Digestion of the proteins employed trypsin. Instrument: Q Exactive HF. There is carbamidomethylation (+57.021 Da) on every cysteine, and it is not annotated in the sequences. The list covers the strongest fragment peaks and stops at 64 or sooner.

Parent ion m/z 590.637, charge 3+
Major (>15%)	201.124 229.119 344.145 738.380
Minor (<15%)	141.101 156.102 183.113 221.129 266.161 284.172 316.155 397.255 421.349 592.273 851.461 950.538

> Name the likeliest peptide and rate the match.
DLDLFSEVLPEDLHK - 99%

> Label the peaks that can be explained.
201.124 -> a(2), 738.380 -> y(6), 229.119 -> b(2), 344.145 -> b(3), 851.461 -> y(7), 284.172 -> y(2), 397.255 -> y(3), 950.538 -> y(8), 592.273 -> internal-PEDLH, 316.155 -> a(3), 266.161 -> y(2)-H2O

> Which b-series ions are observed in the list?
b2 and b3.

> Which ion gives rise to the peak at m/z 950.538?
The signal at m/z 950.538 is annotated y(8): the last 8 residues (VLPEDLHK), charge 1+.